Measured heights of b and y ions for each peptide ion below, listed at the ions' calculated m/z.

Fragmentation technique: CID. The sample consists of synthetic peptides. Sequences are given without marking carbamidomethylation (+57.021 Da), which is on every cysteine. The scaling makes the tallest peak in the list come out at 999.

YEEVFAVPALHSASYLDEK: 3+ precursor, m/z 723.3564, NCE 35
  1330.664 ... 20 "y12"
  1002.999 ... 30 "y18^2"
  946.957 ... 30 "b17^2"
  938.478 ... 739 "y17^2"
  912.431 ... 20 "y8"
  873.957 ... 280 "y16^2"
  838.398 ... 70 "b7"
  825.399 ... 370 "y7"
  824.422 ... 999 "y15^2"
  751.370 ... 400 "b14^2"
  739.330 ... 50 "b6"
  715.370 ... 110 "y13^2"
  707.854 ... 10 "b13^2"
  668.293 ... 80 "b5"
  667.330 ... 100 "y5"
  665.836 ... 360 "y12^2"
  617.309 ... 10 "y11^2"
  521.224 ... 190 "b4"
  504.266 ... 20 "y4"
  422.156 ... 130 "b3"
  293.113 ... 180 "b2"
  276.155 ... 20 "y2"

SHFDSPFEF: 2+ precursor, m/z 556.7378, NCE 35
  947.389 ... 839 "b8"
  818.347 ... 300 "b7"
  671.278 ... 20 "b6"
  626.282 ... 30 "y5"
  574.226 ... 130 "b5"
  539.250 ... 190 "y4"
  487.194 ... 30 "b4"
  474.198 ... 999 "b8^2"
  442.197 ... 10 "y3"
  409.677 ... 70 "b7^2"
  336.143 ... 20 "b6^2"
  295.129 ... 70 "y2"
  166.086 ... 150 "y1"

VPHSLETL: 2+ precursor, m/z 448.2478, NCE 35
  796.420 ... 68 "y7"
  764.394 ... 999 "b7"
  699.367 ... 91 "y6"
  663.346 ... 863 "b6"
  562.308 ... 45 "y5"
  534.303 ... 159 "b5"
  421.219 ... 227 "b4"
  398.714 ... 318 "y7^2"
  382.701 ... 818 "b7^2"
  362.192 ... 91 "y3"
  350.187 ... 91 "y6^2"
  334.187 ... 91 "b3"
  332.177 ... 68 "b6^2"
  233.150 ... 590 "y2"
  197.128 ... 114 "b2"
  132.102 ... 182 "y1"

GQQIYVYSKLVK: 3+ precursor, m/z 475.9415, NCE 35
  999.587 ... 10 "y8"
  836.524 ... 10 "y7"
  737.456 ... 41 "y6"
  689.362 ... 10 "b6"
  640.356 ... 31 "b11^2"
  620.869 ... 999 "y10^2"
  590.293 ... 10 "b5"
  574.392 ... 31 "y5"
  556.839 ... 463 "y9^2"
  500.297 ... 185 "y8^2"
  487.360 ... 10 "y4"
  427.230 ... 41 "b4"
  418.766 ... 51 "y7^2"
  369.231 ... 51 "y6^2"
  359.265 ... 10 "y3"
  314.146 ... 51 "b3"
  287.700 ... 10 "y5^2"
  244.184 ... 21 "y4^2"
  186.087 ... 155 "b2"

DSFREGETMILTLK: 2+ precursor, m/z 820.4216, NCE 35
  1493.730 ... 150 "b13"
  1380.646 ... 170 "b12"
  1279.599 ... 220 "b11"
  1166.515 ... 280 "b10"
  1134.608 ... 60 "y10"
  1053.431 ... 310 "b9"
  1005.565 ... 60 "y9"
  948.543 ... 10 "y8"
  922.390 ... 70 "b8"
  762.908 ... 999 "y13^2"
  747.369 ... 160 "b13^2"
  719.392 ... 60 "y12^2"
  718.453 ... 50 "y6"
  692.300 ... 50 "b6"
  690.827 ... 90 "b12^2"
  645.858 ... 10 "y11^2"
  640.303 ... 80 "b11^2"
  635.278 ... 40 "b5"
  587.413 ... 40 "y5"
  583.761 ... 100 "b10^2"
  567.807 ... 10 "y10^2"
  527.219 ... 70 "b9^2"
  506.236 ... 30 "b4"
  474.775 ... 30 "y8^2"
  474.329 ... 90 "y4"
  411.175 ... 10 "b7^2"
  361.245 ... 100 "y3"
  260.197 ... 40 "y2"

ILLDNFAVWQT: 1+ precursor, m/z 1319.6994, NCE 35
  1206.615 ... 40 "y10"
  1200.641 ... 999 "b10"
  1093.531 ... 340 "y9"
  1072.583 ... 380 "b9"
  980.447 ... 130 "y8"
  886.503 ... 310 "b8"
  865.420 ... 80 "y7"
  787.435 ... 40 "b7"
  751.377 ... 30 "y6"
  716.398 ... 110 "b6"
  569.329 ... 20 "b5"
  533.272 ... 30 "y4"

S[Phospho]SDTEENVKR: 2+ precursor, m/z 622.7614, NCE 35
  1077.517 ... 10 "y9"
  1070.404 ... 20 "b9"
  990.485 ... 50 "y8"
  942.309 ... 70 "b8"
  875.458 ... 230 "y7"
  774.410 ... 140 "y6"
  729.197 ... 30 "b6"
  645.368 ... 160 "y5"
  600.155 ... 639 "b5"
  539.262 ... 969 "y9^2"
  535.706 ... 70 "b9^2"
  516.325 ... 200 "y4"
  495.746 ... 579 "y8^2"
  471.112 ... 40 "b4"
  438.233 ... 999 "y7^2"
  402.282 ... 60 "y3"
  387.709 ... 120 "y6^2"
  323.188 ... 20 "y5^2"
  303.214 ... 110 "y2"
  255.038 ... 50 "b2"

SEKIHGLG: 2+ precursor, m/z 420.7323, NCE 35
  753.425 ... 12 "y7"
  652.341 ... 214 "b6"
  624.383 ... 797 "y6"
  595.320 ... 654 "b5"
  496.288 ... 262 "y5"
  458.261 ... 166 "b4"
  383.204 ... 999 "y4"
  377.216 ... 95 "y7^2"
  345.177 ... 59 "b3"
  326.674 ... 178 "b6^2"
  312.695 ... 309 "y6^2"
  298.164 ... 48 "b5^2"
  246.145 ... 131 "y3"
  217.082 ... 571 "b2"
  189.123 ... 535 "y2"

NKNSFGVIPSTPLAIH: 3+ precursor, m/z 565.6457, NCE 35
  948.551 ... 20 "y9"
  860.462 ... 529 "b8"
  835.467 ... 839 "y8"
  770.430 ... 20 "b15^2"
  747.378 ... 370 "b7"
  738.414 ... 30 "y7"
  713.888 ... 10 "b14^2"
  651.382 ... 30 "y6"
  648.310 ... 10 "b6"
  573.301 ... 10 "b11^2"
  550.335 ... 120 "y5"
  522.777 ... 20 "b10^2"
  479.261 ... 50 "b9^2"
  474.779 ... 200 "y9^2"
  430.735 ... 609 "b8^2"
  418.237 ... 999 "y8^2"
  374.193 ... 120 "b7^2"
  243.145 ... 10 "b2"

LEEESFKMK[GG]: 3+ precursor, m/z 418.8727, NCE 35
  863.415 ... 16 "b7"
  754.392 ... 78 "y5"
  735.320 ... 31 "b6"
  667.360 ... 47 "y4"
  588.251 ... 78 "b5"
  571.263 ... 999 "y8^2"
  520.291 ... 156 "y3"
  506.742 ... 375 "y7^2"
  501.219 ... 47 "b4"
  497.731 ... 687 "b8^2"
  442.221 ... 31 "y6^2"
  432.211 ... 31 "b7^2"
  392.196 ... 172 "y2"
  377.699 ... 94 "y5^2"
  372.177 ... 47 "b3"
  334.183 ... 47 "y4^2"
  261.156 ... 219 "y1"
  243.134 ... 421 "b2"

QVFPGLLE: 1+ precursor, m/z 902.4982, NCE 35
  755.445 ... 290 "b7"
  675.371 ... 420 "y6"
  642.361 ... 160 "b6"
  529.277 ... 40 "b5"
  528.303 ... 999 "y5"
  375.203 ... 10 "b3"

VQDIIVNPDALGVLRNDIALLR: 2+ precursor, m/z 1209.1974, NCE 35
  1946.071 ... 20 "b18"
  1832.986 ... 200 "b17"
  1635.954 ... 20 "y15"
  1603.917 ... 20 "b15"
  1423.874 ... 210 "y13"
  1352.837 ... 10 "y12"
  1334.731 ... 20 "b13"
  1239.753 ... 20 "y11"
  1182.732 ... 40 "y10"
  1178.642 ... 100 "b11"
  1159.663 ... 40 "y21^2"
  1095.634 ... 20 "y20^2"
  1083.663 ... 20 "y9"
  1065.557 ... 40 "b10"
  1038.120 ... 999 "y19^2"
  994.520 ... 30 "b9"
  973.539 ... 30 "b18^2"
  970.579 ... 20 "y8"
  925.036 ... 40 "y17^2"
  916.997 ... 20 "b17^2"
  879.493 ... 10 "b8"
  875.502 ... 60 "y16^2"
  818.481 ... 90 "y15^2"
  814.478 ... 40 "y7"
  782.441 ... 40 "b7"
  769.954 ... 20 "y14^2"
  712.441 ... 799 "y13^2"
  700.435 ... 10 "y6"
  668.398 ... 30 "b6"
  620.380 ... 20 "y11^2"
  585.408 ... 320 "y5"
  569.329 ... 30 "b5"
  456.245 ... 20 "b4"

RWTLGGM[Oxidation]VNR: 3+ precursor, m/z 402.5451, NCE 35
  818.398 ... 91 "b7"
  671.362 ... 221 "b6"
  649.309 ... 337 "y6"
  614.341 ... 195 "b5"
  592.287 ... 104 "y5"
  557.319 ... 480 "b4"
  535.266 ... 143 "y4"
  525.263 ... 39 "y9^2"
  516.258 ... 558 "b9^2"
  459.237 ... 402 "b8^2"
  444.235 ... 311 "b3"
  432.224 ... 52 "y8^2"
  409.703 ... 402 "b7^2"
  388.230 ... 999 "y3"
  381.700 ... 999 "y7^2"
  343.188 ... 91 "b2"
  336.185 ... 169 "b6^2"
  325.158 ... 856 "y6^2"
  307.674 ... 130 "b5^2"
  296.647 ... 402 "y5^2"
  289.162 ... 506 "y2"
  279.163 ... 78 "b4^2"
  268.136 ... 285 "y4^2"
  222.621 ... 26 "b3^2"
  194.619 ... 91 "y3^2"
  175.119 ... 804 "y1"

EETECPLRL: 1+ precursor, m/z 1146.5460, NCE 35
  1017.503 ... 519 "y8"
  1015.451 ... 609 "b8"
  888.461 ... 999 "y7"
  859.350 ... 20 "b7"
  787.413 ... 50 "y6"
  658.370 ... 809 "y5"
  649.213 ... 20 "b5"
  498.340 ... 100 "y4"